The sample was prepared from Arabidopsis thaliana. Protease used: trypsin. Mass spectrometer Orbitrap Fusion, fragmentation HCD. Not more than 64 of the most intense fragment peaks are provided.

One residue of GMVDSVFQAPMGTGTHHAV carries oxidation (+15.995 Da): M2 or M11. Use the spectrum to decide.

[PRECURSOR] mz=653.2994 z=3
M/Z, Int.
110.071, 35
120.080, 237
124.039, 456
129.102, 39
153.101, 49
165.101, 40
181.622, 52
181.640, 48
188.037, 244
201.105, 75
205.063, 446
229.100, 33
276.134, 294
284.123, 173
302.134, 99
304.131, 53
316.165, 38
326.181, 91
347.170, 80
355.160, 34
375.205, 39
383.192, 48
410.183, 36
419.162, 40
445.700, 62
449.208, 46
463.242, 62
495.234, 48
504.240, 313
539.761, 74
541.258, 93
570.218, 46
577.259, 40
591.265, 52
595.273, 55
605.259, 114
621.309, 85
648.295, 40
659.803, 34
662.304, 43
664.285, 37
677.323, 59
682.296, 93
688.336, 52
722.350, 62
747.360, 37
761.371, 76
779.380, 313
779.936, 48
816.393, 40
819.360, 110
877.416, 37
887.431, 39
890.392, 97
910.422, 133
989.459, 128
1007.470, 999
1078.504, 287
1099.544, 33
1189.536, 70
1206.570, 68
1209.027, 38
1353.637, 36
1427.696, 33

With the modification on M2 there is a fit to b2 at 205.063, y10++ at 504.240 and y10 at 1007.470; with it on M11 there is not. The site is M2, that is, GM[Oxidation]VDSVFQAPMGTGTHHAV.

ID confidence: confident
What each peak is: 110.071 immonium H | 120.080 immonium F | 201.105 internal-PM-CO | 205.063 b2 | 229.100 internal-PM | 276.134 a3 | 284.123 internal-VDS-H2O | 302.134 internal-VDS | 304.131 b3 | 326.181 y3 | 347.170 internal-FQA | 355.160 b4-CH4SO | 375.205 internal-VFQ | 419.162 b4 | 463.242 y4 | 495.234 y10-H2O++ | 504.240 y10++ | 539.761 y11++ | 541.258 b6-CH4SO | 595.273 y12-NH3++ | 605.259 b6 | 621.309 y6 | 677.323 y13++ | 722.350 y7 | 761.371 y8-H2O | 779.380 y8 | 816.393 b8-CH4SO | 877.416 y17++ | 887.431 b9-CH4SO | 910.422 y9 | 989.459 y10-H2O | 1007.470 y10 | 1078.504 y11 | 1189.536 y12-NH3 | 1206.570 y12 | 1353.637 y13